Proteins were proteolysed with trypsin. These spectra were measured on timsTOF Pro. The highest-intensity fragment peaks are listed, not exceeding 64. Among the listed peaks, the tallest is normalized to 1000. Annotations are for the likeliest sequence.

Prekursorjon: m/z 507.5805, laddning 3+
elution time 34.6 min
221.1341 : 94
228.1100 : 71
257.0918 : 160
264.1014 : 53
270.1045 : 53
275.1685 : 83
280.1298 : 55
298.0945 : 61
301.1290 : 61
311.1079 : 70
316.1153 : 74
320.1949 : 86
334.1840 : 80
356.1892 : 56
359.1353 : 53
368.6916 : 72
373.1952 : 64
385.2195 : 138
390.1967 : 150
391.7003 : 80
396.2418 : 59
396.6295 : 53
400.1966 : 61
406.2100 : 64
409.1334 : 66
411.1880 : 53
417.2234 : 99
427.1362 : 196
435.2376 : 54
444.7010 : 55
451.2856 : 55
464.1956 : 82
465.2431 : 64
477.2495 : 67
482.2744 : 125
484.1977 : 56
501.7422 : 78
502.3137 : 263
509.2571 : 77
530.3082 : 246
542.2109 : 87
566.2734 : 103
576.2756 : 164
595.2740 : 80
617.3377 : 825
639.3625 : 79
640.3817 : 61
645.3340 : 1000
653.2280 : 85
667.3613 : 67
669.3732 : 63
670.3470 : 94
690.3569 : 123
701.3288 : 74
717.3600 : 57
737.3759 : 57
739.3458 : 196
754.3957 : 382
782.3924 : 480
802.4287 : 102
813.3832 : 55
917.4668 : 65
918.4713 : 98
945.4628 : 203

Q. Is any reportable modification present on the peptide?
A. No.

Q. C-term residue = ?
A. Lysine (K).

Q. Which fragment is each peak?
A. {"275.17": "y3 +GAK", "390.20": "y4 +D", "576.28": "y5 +W", "739.35": "y6 +Y", "385.22": "b3 +DIR", "482.27": "b4 +P", "645.33": "b5 +Y", "782.39": "b6 +H", "391.70": "b6^2", "945.46": "b7 +Y", "566.27": "b8^2 +W", "280.13": "y5-NH3^2", "465.24": "b4-NH3", "617.34": "a5", "754.40": "a6", "917.47": "a7", "359.14": "int. WDG", "417.22": "int. RPY", "464.20": "int. YHY", "530.31": "int. IRPY"}

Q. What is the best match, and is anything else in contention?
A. DIRPYHYWDGAK
Confidence in the match: 99%

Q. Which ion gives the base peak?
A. The signal at m/z 645.3340 is annotated b5: the first 5 residues (DIRPY), charge 1+.

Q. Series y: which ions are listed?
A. y3, y4, y5 and y6.

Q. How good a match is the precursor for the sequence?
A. Error -0.7 ppm vs. calculated m/z 507.5809.